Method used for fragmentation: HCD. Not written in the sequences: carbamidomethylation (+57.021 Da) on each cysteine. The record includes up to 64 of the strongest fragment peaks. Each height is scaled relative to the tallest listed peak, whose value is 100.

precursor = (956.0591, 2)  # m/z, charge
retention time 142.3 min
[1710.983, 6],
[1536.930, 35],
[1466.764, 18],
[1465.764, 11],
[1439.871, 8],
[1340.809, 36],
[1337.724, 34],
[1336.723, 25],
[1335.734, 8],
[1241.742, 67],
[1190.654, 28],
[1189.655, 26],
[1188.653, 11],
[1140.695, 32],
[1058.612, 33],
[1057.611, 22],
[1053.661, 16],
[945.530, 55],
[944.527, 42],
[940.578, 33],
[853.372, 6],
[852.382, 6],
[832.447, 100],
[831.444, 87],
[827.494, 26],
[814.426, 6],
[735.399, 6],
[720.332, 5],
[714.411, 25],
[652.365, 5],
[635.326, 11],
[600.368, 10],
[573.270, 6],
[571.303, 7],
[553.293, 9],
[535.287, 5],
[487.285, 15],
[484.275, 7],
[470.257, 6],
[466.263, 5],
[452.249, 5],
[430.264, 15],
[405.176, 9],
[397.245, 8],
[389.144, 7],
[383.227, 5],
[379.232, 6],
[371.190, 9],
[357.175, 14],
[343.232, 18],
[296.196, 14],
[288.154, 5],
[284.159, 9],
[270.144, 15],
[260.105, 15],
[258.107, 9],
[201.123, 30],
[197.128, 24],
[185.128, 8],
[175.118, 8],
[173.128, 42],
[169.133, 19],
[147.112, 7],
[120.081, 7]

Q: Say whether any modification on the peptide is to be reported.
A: Negative.

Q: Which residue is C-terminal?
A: Lysine, written K.

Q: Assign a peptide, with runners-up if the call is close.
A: SISSPVVTSLLINLGSPVK (prob. 99%)

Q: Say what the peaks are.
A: 147.112 -> y(1) | 173.128 -> a(2) | 201.123 -> b(2) | 270.144 -> b(3)-H2O | 284.159 -> int(SPV) | 288.154 -> b(3) | 296.196 -> int(PVV) | 343.232 -> y(3) | 357.175 -> b(4)-H2O | 371.190 -> int(SSPV) | 383.227 -> int(SPVV) | 397.245 -> int(PVVT) | 430.264 -> y(4) | 470.257 -> y(5)-NH3 | 484.275 -> int(PVVTS) | 487.285 -> y(5) | 553.293 -> b(6)-H2O | 571.303 -> b(6) | 600.368 -> y(6) | 652.365 -> b(7)-H2O | 714.411 -> y(7) | 827.494 -> y(8) | 940.578 -> y(9) | 1053.661 -> y(10) | 1140.695 -> y(11) | 1241.742 -> y(12) | 1340.809 -> y(13) | 1439.871 -> y(14) | 1536.930 -> y(15) | 1710.983 -> y(17)